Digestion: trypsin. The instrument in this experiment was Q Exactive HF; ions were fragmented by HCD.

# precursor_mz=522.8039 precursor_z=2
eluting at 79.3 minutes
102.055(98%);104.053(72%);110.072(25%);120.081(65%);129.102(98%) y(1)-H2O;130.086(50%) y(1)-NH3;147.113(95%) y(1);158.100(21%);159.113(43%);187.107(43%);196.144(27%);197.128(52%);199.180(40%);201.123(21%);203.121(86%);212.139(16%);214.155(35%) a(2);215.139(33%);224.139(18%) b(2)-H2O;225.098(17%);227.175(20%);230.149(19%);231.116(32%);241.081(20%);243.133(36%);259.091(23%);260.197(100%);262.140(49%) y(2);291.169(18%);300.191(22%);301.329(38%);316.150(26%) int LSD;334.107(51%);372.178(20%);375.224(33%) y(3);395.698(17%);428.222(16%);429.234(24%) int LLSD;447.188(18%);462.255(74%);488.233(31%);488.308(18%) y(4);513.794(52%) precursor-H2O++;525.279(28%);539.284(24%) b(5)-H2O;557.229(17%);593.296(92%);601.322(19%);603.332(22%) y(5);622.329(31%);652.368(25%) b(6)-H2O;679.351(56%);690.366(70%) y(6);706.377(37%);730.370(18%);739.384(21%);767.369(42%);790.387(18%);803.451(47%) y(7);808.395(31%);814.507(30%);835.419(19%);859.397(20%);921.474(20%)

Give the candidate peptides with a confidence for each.
QLLSDLIDK
Confidence: highly likely

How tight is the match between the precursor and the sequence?
The calculated m/z equals 522.8004; accordingly, the error equals +6.7 ppm.

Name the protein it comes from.
Plexin-A2 (Plxna2, P70207), residues 1407 to 1415.

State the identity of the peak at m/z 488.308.
It is y(4) at m/z 488.308: the last 4 residues (LIDK), charge 1+.